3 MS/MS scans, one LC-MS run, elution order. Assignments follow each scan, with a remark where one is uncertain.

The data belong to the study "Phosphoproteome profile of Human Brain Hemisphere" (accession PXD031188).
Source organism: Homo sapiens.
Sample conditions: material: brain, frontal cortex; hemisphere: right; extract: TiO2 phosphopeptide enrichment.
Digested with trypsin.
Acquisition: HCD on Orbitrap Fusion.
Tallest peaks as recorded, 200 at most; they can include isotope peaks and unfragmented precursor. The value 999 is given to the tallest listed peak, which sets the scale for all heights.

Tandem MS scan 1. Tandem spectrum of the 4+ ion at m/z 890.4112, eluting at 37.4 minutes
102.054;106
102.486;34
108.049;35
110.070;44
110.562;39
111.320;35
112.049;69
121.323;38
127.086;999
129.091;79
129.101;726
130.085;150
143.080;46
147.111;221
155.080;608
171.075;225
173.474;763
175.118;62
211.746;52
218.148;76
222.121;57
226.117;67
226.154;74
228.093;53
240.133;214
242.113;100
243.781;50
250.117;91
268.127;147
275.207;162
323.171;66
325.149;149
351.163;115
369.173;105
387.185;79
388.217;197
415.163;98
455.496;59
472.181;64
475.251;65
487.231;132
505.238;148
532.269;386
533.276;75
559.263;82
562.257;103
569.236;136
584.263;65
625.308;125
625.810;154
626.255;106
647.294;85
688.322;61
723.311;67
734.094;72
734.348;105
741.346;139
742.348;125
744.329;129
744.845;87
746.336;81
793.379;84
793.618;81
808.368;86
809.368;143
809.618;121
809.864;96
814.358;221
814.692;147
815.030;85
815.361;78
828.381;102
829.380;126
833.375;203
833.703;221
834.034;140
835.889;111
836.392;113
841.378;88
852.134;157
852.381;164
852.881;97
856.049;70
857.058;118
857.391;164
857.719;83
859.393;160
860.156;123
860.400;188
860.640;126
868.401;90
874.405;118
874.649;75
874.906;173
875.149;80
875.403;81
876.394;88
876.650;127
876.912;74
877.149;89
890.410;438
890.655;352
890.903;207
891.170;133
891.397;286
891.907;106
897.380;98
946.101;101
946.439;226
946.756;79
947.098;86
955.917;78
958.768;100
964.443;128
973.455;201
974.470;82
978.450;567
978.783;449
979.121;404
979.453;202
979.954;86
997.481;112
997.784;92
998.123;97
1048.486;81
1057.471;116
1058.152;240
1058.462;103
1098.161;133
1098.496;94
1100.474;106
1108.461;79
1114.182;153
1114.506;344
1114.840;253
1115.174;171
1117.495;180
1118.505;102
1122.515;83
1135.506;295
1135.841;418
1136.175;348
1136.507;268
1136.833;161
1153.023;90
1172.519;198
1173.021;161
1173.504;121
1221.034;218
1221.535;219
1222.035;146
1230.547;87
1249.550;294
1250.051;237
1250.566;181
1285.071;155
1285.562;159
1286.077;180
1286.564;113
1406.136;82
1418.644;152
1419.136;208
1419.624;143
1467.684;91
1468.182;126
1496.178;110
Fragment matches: [(102.054, "Imm-E"), (127.086, "a2"), (129.101, "y1-H2O"), (130.085, "y1-NH3"), (143.080, "int P[+15.9949]G-CO"), (147.111, "y1"), (155.080, "b2"), (171.075, "int P[+15.9949]G"), (218.148, "y2"), (226.117, "int AGP"), (240.133, "a3"), (242.113, "int GAP[+15.9949]"), (250.117, "b3-H2O"), (268.127, "b3"), (325.149, "b4"), (388.217, "y4"), (415.163, "int P[+15.9949]GPM[+15.9949]"), (472.181, "int P[+15.9949]GPM[+15.9949]G"), (475.251, "y5"), (487.231, "y10++"), (505.238, "b6-CH4SO"), (532.269, "y6"), (533.276, "y6 isotope"), (559.263, "y12++"), (562.257, "b7-CH4SO"), (569.236, "b6"), (626.255, "b7"), (647.294, "y7"), (723.311, "b8"), (744.329, "y16++"), (808.368, "y18++"), (814.358, "y26+++"), (814.692, "y26+++ isotope"), (815.030, "y26+++ 2nd isotope"), (815.361, "y26+++ 3rd isotope"), (833.375, "y27+++"), (833.703, "y27+++ isotope"), (834.034, "y27+++ 2nd isotope"), (857.058, "y28+++"), (857.391, "y28+++ isotope"), (857.719, "y28+++ 2nd isotope"), (860.400, "y9"), (874.405, "prec-CH4SO++++"), (874.649, "prec-CH4SO++++ isotope"), (874.906, "prec-CH4SO++++ 2nd isotope"), (946.101, "y31+++"), (946.439, "y31+++ isotope"), (973.455, "y10"), (978.450, "y32+++"), (978.783, "y32+++ isotope"), (979.121, "y32+++ 2nd isotope"), (979.453, "y32+++ 3rd isotope"), (1100.474, "y12-NH3"), (1114.506, "b37+++"), (1114.840, "b37+++ isotope"), (1115.174, "b37+++ 2nd isotope"), (1117.495, "y12"), (1118.505, "y12 isotope"), (1135.506, "y37+++"), (1135.841, "y37+++ isotope"), (1136.175, "y37+++ 2nd isotope"), (1136.507, "y37+++ 3rd isotope"), (1172.519, "y25++"), (1173.021, "y25++ isotope"), (1221.034, "y26++"), (1221.535, "y26++ isotope"), (1222.035, "y26++ 2nd isotope"), (1249.550, "y27++"), (1250.051, "y27++ isotope"), (1285.071, "y28++"), (1285.562, "y28++ isotope"), (1418.644, "y31++"), (1419.136, "y31++ isotope")]
Interpretation: GPP[+15.9949]GPM[+15.9949]GPPGLAGPP[+15.9949]GESGREGAP[+15.9949]GAEGSP[+15.9949]GRDGSP[+15.9949]GAK
Estimated confidence: 0.40
Runners-up: GPP[+15.9949]GP[+15.9949]MGPPGLAGPP[+15.9949]GESGREGAP[+15.9949]GAEGSP[+15.9949]GRDGSP[+15.9949]GAK [0.25]; none of these [0.35]

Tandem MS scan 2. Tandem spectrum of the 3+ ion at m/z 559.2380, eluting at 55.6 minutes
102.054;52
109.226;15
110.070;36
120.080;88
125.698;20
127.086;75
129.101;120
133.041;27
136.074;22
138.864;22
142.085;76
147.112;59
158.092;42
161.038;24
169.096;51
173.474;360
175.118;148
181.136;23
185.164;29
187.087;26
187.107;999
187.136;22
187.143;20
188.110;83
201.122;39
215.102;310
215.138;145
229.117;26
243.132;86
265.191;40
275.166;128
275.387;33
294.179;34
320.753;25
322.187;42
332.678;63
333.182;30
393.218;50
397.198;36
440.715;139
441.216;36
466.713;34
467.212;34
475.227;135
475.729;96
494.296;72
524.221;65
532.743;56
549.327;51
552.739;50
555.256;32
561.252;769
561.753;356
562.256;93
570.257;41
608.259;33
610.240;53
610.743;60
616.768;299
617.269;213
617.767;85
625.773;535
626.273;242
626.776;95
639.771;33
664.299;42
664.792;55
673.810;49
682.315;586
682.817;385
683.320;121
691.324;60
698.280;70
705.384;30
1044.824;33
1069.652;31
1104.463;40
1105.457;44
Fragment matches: [(102.054, "Imm-E"), (120.080, "Imm-F"), (158.092, "y1-NH3"), (175.118, "y1"), (187.107, "a2"), (188.110, "a2 isotope"), (215.102, "b2"), (215.138, "int LE-CO"), (243.132, "int LE"), (275.166, "y4++"), (322.187, "y2"), (332.678, "y5++"), (333.182, "y5++ isotope"), (393.218, "y3"), (397.198, "y6++"), (440.715, "y7++"), (441.216, "y7++ isotope"), (475.227, "y8-H3PO4++"), (475.729, "y8-H3PO4++ isotope"), (524.221, "y8++"), (532.743, "y9-H3PO4++"), (549.327, "y4"), (561.252, "y10-H3PO4++"), (561.753, "y10-H3PO4++ isotope"), (562.256, "y10-H3PO4++ 2nd isotope"), (610.240, "y10++"), (610.743, "y10++ isotope"), (625.773, "y11-H3PO4++"), (626.273, "y11-H3PO4++ isotope"), (626.776, "y11-H3PO4++ 2nd isotope"), (682.315, "y12-H3PO4++"), (682.817, "y12-H3PO4++ isotope"), (683.320, "y12-H3PO4++ 2nd isotope")]
Interpretation: DVLEGDS[+79.9663]SEDRAFR
Estimated confidence: 0.95
Runners-up: none found

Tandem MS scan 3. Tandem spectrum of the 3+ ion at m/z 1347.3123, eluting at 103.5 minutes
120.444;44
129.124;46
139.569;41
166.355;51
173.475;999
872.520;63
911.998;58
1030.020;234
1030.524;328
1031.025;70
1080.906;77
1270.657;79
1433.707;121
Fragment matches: [(872.520, "y8"), (1030.020, "y20++"), (1030.524, "y20++ isotope"), (1031.025, "y20++ 2nd isotope"), (1270.657, "y12"), (1433.707, "y13")]
Interpretation: VWLEDPAS[+79.9663]PEEPGEPAPVPPGFGAVYGEPDLVLEVSGR via the M+1 peak
Estimated confidence: 0.60
Runners-up: none of these [0.40]